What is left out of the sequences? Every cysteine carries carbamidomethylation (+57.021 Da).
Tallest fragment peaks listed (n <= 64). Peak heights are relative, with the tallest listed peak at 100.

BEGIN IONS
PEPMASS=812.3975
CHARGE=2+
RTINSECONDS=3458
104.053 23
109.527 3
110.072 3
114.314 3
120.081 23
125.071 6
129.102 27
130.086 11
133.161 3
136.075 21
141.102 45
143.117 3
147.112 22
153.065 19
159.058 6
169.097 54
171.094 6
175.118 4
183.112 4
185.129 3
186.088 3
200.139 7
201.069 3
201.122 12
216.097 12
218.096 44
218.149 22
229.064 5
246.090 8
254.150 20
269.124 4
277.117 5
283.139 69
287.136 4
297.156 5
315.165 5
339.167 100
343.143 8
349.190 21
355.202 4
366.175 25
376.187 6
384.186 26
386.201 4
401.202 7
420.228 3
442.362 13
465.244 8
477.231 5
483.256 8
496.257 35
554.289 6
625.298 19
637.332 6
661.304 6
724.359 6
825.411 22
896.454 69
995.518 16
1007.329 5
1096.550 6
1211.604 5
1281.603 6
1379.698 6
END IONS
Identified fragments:
147.112	y1
218.149	y2
349.190	y3
496.257	y4
625.298	y5
724.359	y6
825.411	y7
896.454	y8
995.518	y9
246.090	b2
343.143	b3
129.102	y1-18
130.086	y1-17
200.139	y2-18
201.122	y2-17
229.064	b2-17
218.096	a2
269.124	ANT-18 internal
283.139	PAN internal
287.136	ANT internal
297.156	NTV-18 internal
315.165	NTV internal
376.187	VEF internal
384.186	PANT internal
386.201	ANTV internal
401.202	ATVE internal
477.231	TVEF internal
483.256	PANTV internal
554.289	PANTVA internal
104.053	imm. M
120.081	imm. F
Peptide: NMPANTVATVEFMAK (confidence 99%)
Mods: none
Chemical formula: C70H114N18O22S2
Precursor error: +0.5 ppm
Explained intensity: 57%
Cleavages seen: 11 of 14
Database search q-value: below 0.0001
Protein match: TatD family hydrolase (HMPREF9195_02370, A0AA87NK27)
Residues: 218-232
Order not shown by the fragments: N1-M2, A4-T6

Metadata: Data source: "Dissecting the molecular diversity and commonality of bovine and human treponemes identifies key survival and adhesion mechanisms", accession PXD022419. Experimental condition: material: cell pellet. For digestion, trypsin was used. Measured on Q Exactive.